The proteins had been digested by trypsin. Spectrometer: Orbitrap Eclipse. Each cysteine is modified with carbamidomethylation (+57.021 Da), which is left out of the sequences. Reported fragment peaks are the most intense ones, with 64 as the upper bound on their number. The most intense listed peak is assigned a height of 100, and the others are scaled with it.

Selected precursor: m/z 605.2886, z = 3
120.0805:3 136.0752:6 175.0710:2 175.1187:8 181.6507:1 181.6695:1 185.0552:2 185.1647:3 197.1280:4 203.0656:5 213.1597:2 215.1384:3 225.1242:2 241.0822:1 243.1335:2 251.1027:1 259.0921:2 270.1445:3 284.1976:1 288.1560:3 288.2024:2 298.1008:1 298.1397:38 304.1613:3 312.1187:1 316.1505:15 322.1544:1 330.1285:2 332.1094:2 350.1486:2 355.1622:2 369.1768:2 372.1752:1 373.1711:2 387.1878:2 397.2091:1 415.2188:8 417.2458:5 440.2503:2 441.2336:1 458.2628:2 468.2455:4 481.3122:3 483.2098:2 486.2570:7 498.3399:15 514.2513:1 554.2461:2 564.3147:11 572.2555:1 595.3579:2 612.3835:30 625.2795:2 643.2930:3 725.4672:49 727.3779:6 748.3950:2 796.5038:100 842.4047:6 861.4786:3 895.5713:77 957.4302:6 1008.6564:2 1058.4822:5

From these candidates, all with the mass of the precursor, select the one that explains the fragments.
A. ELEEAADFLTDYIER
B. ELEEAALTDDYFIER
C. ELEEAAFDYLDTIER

ELEEAALTDDYFIER, option B.

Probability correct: 99%
Labelled peaks: 564.3147 (y4) | 175.1187 (y1) | 842.4047 (y6) | 727.3779 (y5) | 957.4302 (y7) | 136.0752 (Y immonium) | 417.2458 (y3) | 1058.4822 (y8) | 304.1613 (y2) | 120.0805 (F immonium) | 643.2930 (b6) | 215.1384 (a2) | 554.2461 (b5-H2O) | 483.2098 (b4-H2O) | 243.1335 (b2) | 225.1242 (b2-H2O) | 625.2795 (b6-H2O) | 572.2555 (b5) | 372.1752 (b3)
Likely interfering peptide: DSIVAINPLIR/2 at m/z 605.86, with 203.0656 (b2) | 288.2024 (y2) | 316.1505 (b3) | 415.2188 (b4) | 486.2570 (b5) | 498.3399 (y4) | 612.3835 (y5) | 725.4672 (y6) | 796.5038 (y7) | 895.5713 (y8) | 1008.6564 (y9)